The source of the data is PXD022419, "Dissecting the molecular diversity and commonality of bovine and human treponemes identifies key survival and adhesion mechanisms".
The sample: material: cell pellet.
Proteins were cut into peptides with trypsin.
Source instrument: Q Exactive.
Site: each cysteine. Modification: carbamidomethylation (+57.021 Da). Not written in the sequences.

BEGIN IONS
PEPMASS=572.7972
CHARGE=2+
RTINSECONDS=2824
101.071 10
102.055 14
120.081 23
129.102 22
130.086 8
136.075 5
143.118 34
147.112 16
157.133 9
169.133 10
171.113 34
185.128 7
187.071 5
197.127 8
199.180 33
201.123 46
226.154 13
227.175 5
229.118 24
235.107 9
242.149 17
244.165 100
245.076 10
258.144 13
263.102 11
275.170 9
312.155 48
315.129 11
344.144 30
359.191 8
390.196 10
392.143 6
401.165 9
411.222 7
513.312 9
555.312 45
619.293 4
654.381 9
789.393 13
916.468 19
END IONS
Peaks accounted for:
147.112 → y1 +K
244.165 → y2 +P
359.191 → y3 +D
555.312 → y5 +PV
654.381 → y6 +V
916.468 → y8 +DF
229.118 → b2 +VE
344.144 → b3 +D
129.102 → y1-H2O
130.086 → y1-NH3
226.154 → y2-H2O
201.123 → a2
169.133 → internal VP-CO
197.127 → internal VP
235.107 → internal DF-CO
245.076 → internal ED
263.102 → internal DF
312.155 → internal PVD
392.143 → internal EDF
411.222 → internal VPVD
102.055 → imm(E)
120.081 → imm(F)
Best candidate: VEDFVPVDPK [very strong]
Modifications: none; Monoisotopic mass: 1143.5812 Da; Precursor mass error: -1.2 ppm; Backbone bonds with an ion: 7 of 9; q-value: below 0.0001; Protein match: Cysteine--tRNA ligase (cysS, A0AA87TGE6); Residues: 13-22